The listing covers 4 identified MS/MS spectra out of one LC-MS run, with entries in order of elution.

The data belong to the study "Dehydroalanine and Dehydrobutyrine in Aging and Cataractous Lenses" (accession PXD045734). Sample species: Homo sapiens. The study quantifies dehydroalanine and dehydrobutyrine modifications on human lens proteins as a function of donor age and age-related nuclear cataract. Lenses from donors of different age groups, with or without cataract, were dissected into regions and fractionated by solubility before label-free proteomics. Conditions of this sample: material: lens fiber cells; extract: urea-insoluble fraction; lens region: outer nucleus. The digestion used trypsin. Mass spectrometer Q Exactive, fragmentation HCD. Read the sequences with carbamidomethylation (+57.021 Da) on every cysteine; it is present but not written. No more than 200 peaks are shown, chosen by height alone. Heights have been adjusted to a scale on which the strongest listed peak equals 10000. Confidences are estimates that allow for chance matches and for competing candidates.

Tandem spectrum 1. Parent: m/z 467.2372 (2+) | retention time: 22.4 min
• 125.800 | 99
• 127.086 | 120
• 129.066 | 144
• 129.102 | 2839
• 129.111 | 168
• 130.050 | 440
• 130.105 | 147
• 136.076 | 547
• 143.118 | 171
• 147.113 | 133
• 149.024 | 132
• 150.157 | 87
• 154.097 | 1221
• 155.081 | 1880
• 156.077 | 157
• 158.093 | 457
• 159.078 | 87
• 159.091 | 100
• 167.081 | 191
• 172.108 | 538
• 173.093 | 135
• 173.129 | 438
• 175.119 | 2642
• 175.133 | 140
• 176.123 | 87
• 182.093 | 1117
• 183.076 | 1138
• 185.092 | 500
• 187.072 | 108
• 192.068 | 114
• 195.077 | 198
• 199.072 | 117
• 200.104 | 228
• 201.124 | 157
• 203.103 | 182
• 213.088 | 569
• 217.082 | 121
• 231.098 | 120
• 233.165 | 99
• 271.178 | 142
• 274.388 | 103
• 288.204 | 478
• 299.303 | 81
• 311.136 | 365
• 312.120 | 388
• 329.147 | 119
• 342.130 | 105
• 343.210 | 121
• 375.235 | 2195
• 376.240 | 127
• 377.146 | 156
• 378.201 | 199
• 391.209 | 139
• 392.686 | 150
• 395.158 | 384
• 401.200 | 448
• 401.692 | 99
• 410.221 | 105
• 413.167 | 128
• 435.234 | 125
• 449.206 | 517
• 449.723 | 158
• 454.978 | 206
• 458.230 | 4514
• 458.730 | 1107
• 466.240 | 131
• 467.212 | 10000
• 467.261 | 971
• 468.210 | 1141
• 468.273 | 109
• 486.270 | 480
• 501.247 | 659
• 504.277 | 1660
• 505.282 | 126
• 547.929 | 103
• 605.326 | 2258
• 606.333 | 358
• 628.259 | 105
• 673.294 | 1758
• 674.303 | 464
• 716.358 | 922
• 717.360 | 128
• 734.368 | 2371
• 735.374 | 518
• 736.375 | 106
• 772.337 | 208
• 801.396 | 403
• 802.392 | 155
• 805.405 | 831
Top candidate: QAETESLR
Estimated confidence: almost certain
Other candidates: -
Bond coverage: 7 of 7
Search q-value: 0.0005
Specificity: one end was not made by the enzyme
Assignments: 175.119 is y1, 288.204 is y2, 375.235 is y3, 504.277 is y4, 605.326 is y5, 734.368 is y6, 805.405 is y7, 200.104 is b2, 329.147 is b3, 158.093 is y1-NH3, 271.178 is y2-NH3, 486.270 is y4-H2O, 716.358 is y6-H2O, 182.093 is b2-H2O, 183.076 is b2-NH3, 311.136 is b3-H2O, 312.120 is b3-NH3, 413.167 is b4-NH3, 628.259 is b6-H2O, 172.108 is a2, 458.230 is p-H2O(2+), 173.129 is int SL-CO, 199.072 is int ES-H2O, 201.124 is int SL, 203.103 is int ET-CO, 213.088 is int ET-H2O, 217.082 is int ES, 231.098 is int ET, 176.123 is y1 isotope, 376.240 is y3 isotope, 458.730 is p-H2O(2+) isotope, 505.282 is y4 isotope, 606.333 is y5 isotope, 717.360 is y6-H2O isotope, 735.374 is y6 isotope, 736.375 is y6 2nd isotope

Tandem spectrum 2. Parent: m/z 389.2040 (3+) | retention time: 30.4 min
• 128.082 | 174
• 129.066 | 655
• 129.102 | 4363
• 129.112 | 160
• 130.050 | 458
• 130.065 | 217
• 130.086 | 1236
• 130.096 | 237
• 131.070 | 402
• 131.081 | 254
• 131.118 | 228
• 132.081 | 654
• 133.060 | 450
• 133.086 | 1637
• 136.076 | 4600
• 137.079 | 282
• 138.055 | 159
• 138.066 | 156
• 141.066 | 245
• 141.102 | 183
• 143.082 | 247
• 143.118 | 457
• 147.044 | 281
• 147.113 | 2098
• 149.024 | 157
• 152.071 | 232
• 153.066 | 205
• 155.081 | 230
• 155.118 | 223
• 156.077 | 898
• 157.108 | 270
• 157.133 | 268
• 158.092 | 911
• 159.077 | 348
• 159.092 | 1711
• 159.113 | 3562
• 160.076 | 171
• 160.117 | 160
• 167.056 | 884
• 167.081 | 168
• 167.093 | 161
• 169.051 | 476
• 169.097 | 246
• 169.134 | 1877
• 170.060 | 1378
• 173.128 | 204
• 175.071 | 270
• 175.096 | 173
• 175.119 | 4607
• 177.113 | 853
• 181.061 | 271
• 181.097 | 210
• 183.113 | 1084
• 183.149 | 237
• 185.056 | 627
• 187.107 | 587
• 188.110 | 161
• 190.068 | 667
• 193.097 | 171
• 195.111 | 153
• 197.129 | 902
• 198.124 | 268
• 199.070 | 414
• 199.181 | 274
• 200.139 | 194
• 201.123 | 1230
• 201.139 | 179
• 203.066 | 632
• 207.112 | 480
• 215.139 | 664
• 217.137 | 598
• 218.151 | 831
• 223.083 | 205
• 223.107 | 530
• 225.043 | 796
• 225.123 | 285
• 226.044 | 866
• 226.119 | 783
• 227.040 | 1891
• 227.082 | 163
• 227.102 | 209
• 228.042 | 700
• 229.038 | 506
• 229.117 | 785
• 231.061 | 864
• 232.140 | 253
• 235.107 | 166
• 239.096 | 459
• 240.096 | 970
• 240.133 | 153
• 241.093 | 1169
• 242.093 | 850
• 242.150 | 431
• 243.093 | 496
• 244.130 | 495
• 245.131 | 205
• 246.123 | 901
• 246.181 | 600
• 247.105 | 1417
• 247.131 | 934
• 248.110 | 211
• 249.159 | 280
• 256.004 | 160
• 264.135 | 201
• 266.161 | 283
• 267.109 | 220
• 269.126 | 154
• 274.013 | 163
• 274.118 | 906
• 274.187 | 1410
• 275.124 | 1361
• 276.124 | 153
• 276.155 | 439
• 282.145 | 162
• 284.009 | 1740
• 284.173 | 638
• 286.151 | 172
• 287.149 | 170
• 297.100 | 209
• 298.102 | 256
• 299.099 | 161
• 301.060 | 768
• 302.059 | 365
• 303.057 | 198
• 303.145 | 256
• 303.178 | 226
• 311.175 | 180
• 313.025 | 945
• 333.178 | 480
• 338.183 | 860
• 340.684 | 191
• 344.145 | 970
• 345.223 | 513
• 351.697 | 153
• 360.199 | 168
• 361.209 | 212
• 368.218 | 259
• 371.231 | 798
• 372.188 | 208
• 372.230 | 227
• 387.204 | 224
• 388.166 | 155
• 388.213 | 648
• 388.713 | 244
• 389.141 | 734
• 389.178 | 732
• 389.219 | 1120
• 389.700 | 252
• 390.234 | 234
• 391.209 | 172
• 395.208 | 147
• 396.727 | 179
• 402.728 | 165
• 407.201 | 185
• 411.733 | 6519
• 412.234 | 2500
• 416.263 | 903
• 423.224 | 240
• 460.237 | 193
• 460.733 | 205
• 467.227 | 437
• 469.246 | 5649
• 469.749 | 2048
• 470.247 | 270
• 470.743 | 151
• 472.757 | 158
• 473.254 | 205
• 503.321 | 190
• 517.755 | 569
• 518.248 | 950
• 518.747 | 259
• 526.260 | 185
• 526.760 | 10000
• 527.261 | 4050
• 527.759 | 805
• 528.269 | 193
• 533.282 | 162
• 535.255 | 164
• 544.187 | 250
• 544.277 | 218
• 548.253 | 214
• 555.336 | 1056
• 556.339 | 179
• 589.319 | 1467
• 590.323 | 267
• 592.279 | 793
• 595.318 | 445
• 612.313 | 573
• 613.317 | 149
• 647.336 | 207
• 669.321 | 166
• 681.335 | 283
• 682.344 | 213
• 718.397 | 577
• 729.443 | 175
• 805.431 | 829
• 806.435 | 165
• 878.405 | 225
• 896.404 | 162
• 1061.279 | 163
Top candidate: LN[Deamidated]DSYRLQR
Estimated confidence: almost certain
Other candidates: -
Bond coverage: 7 of 8
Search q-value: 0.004
Assignments: 175.119 is y1, 303.178 is y2, 416.263 is y3, 368.218 is y5(2+), 411.733 is y6(2+), 469.246 is y7(2+), 526.760 is y8(2+), 229.117 is b2, 344.145 is b3, 157.108 is y1-H2O, 158.092 is y1-NH3, 286.151 is y2-NH3, 555.336 is y4-NH3, 718.397 is y5-NH3, 805.431 is y6-NH3, 402.728 is y6-H2O(2+), 460.237 is y7-H2O(2+), 460.733 is y7-NH3(2+), 517.755 is y8-H2O(2+), 518.248 is y8-NH3(2+), 201.123 is a2, 407.201 is int SYR, 129.112 is immonium R, 136.076 is immonium Y, 137.079 is immonium Y isotope, 412.234 is y6(2+) isotope, 469.749 is y7(2+) isotope, 470.247 is y7(2+) 2nd isotope, 518.747 is y8-NH3(2+) isotope, 527.261 is y8(2+) isotope, 527.759 is y8(2+) 2nd isotope, 556.339 is y4-NH3 isotope, 806.435 is y6-NH3 isotope

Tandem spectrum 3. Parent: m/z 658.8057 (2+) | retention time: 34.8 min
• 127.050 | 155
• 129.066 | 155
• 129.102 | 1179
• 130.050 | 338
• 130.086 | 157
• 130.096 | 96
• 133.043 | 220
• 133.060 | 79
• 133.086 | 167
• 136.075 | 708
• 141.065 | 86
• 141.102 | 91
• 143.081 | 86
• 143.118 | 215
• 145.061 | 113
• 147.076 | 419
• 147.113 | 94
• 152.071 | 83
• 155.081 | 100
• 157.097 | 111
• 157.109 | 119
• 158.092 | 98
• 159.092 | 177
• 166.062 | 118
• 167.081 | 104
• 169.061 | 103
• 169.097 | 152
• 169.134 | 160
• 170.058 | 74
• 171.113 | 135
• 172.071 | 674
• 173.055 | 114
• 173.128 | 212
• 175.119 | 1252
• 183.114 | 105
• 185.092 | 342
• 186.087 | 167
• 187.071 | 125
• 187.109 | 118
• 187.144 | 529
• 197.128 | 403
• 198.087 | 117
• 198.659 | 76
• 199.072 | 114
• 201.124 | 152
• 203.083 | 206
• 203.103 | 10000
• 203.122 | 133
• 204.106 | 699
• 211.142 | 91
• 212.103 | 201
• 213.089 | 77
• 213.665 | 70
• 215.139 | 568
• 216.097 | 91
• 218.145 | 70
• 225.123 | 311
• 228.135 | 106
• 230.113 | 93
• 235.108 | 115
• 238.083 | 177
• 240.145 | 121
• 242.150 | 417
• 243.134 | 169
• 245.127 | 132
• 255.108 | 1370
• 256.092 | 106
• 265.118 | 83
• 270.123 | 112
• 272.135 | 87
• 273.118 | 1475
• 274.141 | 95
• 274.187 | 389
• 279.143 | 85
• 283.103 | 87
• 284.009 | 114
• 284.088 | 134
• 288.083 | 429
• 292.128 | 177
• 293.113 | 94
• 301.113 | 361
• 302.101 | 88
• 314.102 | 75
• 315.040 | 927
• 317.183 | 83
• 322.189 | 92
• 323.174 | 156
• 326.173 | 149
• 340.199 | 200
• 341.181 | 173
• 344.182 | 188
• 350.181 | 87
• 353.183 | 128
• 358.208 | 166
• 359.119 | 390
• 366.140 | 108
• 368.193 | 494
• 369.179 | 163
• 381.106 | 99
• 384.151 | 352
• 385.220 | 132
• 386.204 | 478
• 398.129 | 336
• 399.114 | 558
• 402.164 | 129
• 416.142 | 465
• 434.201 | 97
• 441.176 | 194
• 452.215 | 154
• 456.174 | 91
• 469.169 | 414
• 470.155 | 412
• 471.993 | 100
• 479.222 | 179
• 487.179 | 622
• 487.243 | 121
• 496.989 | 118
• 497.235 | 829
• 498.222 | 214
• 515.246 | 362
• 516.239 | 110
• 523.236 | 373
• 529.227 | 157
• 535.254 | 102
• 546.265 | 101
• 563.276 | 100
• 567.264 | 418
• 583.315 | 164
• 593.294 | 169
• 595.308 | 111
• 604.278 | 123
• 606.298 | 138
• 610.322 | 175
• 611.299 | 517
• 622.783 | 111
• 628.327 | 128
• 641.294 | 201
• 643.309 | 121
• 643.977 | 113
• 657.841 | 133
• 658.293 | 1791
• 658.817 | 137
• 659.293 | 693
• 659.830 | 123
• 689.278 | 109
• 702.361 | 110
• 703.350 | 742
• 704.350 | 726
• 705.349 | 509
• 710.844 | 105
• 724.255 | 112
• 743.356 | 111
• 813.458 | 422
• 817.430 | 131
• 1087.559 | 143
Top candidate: GNTIEIQGDDAPS
Estimated confidence: almost certain
Other candidates: -
Bond coverage: 7 of 12
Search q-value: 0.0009
Specificity: one end was not made by the enzyme
Assignments: 203.103 is y2, 274.141 is y3, 689.278 is y7, 172.071 is b2, 273.118 is b3, 386.204 is b4, 515.246 is b5, 628.327 is b6, 185.092 is y2-H2O, 255.108 is b3-H2O, 256.092 is b3-NH3, 368.193 is b4-H2O, 369.179 is b4-NH3, 497.235 is b5-H2O, 498.222 is b5-NH3, 610.322 is b6-H2O, 611.299 is b6-NH3, 245.127 is a3, 358.208 is a4, 141.102 is int AP-CO, 145.061 is int GD-CO, 158.092 is int QG-CO, 169.097 is int AP, 173.055 is int GD, 186.087 is int QG, 187.071 is int DA, 187.144 is int TI-CO, 197.128 is int TI-H2O, 198.087 is int NT-H2O, 215.139 is int TI, 216.097 is int NT, 225.123 is int IE-H2O, 242.150 is int IQ, 243.134 is int IE, 288.083 is int GDD, 301.113 is int QGD, 326.173 is int TIE-H2O, 344.182 is int TIE, 359.119 is int GDDA, 416.142 is int QGDD, 204.106 is y2 isotope

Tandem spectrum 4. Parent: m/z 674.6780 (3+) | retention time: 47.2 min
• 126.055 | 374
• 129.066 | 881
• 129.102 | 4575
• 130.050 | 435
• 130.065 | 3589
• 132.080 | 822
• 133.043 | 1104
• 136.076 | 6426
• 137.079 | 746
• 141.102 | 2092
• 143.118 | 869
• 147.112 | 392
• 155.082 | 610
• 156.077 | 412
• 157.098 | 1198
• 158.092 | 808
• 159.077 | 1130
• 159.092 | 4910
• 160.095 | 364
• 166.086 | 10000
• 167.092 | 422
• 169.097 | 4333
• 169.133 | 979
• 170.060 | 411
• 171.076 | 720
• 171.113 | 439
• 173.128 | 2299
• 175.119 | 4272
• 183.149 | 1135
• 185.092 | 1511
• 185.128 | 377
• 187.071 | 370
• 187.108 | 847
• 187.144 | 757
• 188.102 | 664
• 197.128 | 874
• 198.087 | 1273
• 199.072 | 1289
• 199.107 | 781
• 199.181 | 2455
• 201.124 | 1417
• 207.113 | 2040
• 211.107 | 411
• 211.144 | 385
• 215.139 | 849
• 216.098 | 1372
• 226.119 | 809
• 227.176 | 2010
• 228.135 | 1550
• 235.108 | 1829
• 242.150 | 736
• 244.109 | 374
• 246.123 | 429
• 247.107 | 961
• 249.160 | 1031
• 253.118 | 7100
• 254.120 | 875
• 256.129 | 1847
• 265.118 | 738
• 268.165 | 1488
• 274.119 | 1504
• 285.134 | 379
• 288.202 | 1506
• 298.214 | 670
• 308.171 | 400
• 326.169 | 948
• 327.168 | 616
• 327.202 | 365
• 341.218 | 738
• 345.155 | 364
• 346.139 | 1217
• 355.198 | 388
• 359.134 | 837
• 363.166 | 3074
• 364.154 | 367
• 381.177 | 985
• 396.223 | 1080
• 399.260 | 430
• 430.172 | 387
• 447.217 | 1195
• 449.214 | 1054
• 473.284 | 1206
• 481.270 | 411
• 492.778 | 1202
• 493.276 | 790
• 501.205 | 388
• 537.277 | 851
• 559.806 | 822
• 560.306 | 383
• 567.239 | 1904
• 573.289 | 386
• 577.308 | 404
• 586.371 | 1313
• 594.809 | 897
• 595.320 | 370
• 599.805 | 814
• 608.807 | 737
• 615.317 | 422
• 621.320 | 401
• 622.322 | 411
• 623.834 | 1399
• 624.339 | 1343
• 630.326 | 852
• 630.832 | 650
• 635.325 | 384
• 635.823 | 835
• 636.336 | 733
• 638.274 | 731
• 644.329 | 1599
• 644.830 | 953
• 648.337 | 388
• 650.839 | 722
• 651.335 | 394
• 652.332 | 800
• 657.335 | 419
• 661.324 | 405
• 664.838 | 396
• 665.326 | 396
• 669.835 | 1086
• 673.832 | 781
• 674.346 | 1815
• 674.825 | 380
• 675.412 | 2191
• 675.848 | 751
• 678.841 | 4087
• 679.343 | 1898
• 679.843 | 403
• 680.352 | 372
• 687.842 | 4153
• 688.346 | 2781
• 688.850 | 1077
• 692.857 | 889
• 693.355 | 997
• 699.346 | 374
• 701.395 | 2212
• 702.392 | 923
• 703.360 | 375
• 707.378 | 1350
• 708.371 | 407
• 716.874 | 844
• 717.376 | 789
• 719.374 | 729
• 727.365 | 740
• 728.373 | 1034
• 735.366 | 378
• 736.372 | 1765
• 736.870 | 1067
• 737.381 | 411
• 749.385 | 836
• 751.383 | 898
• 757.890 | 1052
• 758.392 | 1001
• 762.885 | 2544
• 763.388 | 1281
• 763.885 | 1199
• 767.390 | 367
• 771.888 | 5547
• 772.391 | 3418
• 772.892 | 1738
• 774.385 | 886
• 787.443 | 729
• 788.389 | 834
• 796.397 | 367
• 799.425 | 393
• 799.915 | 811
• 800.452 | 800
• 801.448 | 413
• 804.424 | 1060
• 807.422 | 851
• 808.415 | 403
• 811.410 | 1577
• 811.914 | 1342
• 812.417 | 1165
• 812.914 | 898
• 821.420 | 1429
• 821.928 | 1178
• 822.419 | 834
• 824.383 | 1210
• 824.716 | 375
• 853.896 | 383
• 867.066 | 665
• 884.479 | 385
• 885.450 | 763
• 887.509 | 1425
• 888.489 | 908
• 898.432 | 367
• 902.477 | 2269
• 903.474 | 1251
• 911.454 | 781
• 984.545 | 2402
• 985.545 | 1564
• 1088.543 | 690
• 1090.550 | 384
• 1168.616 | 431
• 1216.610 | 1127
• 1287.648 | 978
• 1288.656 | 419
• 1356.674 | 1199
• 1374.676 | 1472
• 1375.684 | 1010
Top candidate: EYRKPIDWGAASPAVQSF
Estimated confidence: almost certain
Other candidates: -
Bond coverage: 14 of 17
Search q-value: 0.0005
Specificity: one end was not made by the enzyme
Assignments: 166.086 is y1, 253.118 is y2, 381.177 is y3, 648.337 is y6, 735.366 is y7, 449.214 is b3, 577.308 is b4, 787.443 is b6, 902.477 is b7, 1088.543 is b8, 573.289 is b9(2+), 1216.610 is b10, 608.807 is b10(2+), 1287.648 is b11, 644.329 is b11(2+), 1374.676 is b12, 687.842 is b12(2+), 736.372 is b13(2+), 771.888 is b14(2+), 821.420 is b15(2+), 885.450 is b16(2+), 235.108 is y2-H2O, 363.166 is y3-H2O, 364.154 is y3-NH3, 630.326 is y6-H2O, 788.389 is y8-H2O, 657.335 is b5-NH3, 599.805 is b10-H2O(2+), 635.325 is b11-H2O(2+), 1356.674 is b12-H2O, 678.841 is b12-H2O(2+), 727.365 is b13-H2O(2+), 762.885 is b14-H2O(2+), 265.118 is a2, 129.066 is int GA, 141.102 is int PA-CO, 143.118 is int AV-CO, 157.098 is int SP-CO, 159.077 is int AS, 169.097 is int PA, 171.113 is int AV, 183.149 is int PI-CO, 185.092 is int SP, 188.102 is int QS-CO, 198.087 is int QS-H2O, 211.144 is int PI, 216.098 is int QS, 228.135 is int VQ, 244.109 is int WG, 256.129 is int ASP, 268.165 is int PAV, 326.169 is int PID, 327.168 is int AASP, 355.198 is int SPAV, 359.134 is int DWG, 396.223 is int PAVQ, 430.172 is int DWGA, 136.076 is immonium Y, 159.092 is immonium W, 137.079 is immonium Y isotope, 160.095 is immonium W isotope, 167.092 is y1 isotope, 254.120 is y2 isotope, 644.830 is b11(2+) isotope, 679.343 is b12-H2O(2+) isotope, 679.843 is b12-H2O(2+) 2nd isotope, 688.346 is b12(2+) isotope, 688.850 is b12(2+) 2nd isotope, 736.870 is b13(2+) isotope, 763.388 is b14-H2O(2+) isotope, 763.885 is b14-H2O(2+) 2nd isotope, 772.391 is b14(2+) isotope, 772.892 is b14(2+) 2nd isotope, 821.928 is b15(2+) isotope, 903.474 is b7 isotope, 1288.656 is b11 isotope, 1375.684 is b12 isotope